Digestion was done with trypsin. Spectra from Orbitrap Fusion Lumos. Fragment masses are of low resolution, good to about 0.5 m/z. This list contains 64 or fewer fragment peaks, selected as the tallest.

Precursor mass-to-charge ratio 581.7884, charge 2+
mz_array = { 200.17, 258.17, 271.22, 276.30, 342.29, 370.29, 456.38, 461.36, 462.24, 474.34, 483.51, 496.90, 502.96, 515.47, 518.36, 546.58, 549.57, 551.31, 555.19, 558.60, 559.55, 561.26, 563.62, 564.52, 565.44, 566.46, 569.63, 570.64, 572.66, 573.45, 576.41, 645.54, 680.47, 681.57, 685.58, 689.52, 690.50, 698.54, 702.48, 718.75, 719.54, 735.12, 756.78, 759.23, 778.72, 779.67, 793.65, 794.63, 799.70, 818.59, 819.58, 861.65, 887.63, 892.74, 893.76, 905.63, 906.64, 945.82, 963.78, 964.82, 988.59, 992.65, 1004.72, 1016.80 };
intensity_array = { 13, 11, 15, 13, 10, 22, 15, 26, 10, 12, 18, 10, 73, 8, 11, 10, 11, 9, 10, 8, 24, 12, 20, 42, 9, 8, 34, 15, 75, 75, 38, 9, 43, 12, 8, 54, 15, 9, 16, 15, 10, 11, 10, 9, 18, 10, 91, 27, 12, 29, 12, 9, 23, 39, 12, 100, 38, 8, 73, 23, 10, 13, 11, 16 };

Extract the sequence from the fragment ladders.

Precursor at m/z 581.7884 and 2+, hence neutral mass 1161.562 Da.

The y ladder begins at 19.018 (water plus a proton) and is read from the C-terminus:
y2 276.30: +257.28 = perhaps A + W, or E + K/Q, or R + T (order unknown)
y4 461.36: +185.06 = perhaps A + N, or G + K/Q (order unknown)
y5 576.41: +115.05 = D
y6 689.52: +113.11 = L/I
y7 818.59: +129.07 = E
y8 905.63: +87.04 = S
y9 1004.72: +99.09 = V
From the end of the y ladder to the whole peptide (MH+): 157.85 = perhaps A + S, or G + T (order unknown)

b-ion ladder, read starting at the N-terminus, from a single proton (1.007):
b? 474.34: +473.33 = an unassigned stretch
b? 702.48: +228.14 = perhaps D + L/I, or E + V, or M + P, or N + N (order unknown)
b? 887.63: +185.15 = perhaps A + N, or G + K/Q (order unknown)
b? 988.59: +100.96 = T
Going from the last b ion to the whole peptide (MH+ minus water): 155.97 = R

Partial sequence: [157.85 Da]VSELD[185.15 Da]TR. Read L as L or I.

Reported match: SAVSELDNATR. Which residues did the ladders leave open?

SA weighs 158.069, for the gap of 157.85.
NA weighs 185.080, for the gap of 185.15.
Calculated mass 1161.563 Da; observed 1161.562 Da.

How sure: high
Peak annotations:
ion	m/z
y2	276.30
b5-H2O	456.38
y4	461.36
y4 M+1	462.24
b5	474.34
y9 2+	502.96
parent-H2O 2+	572.66
y5	576.41
y6	689.52
y6 M+1	690.50
b7	702.48
y7	818.59
y7 M+1	819.58
b9	887.63
y8	905.63
y8 M+1	906.64
b10	988.59
y9	1004.72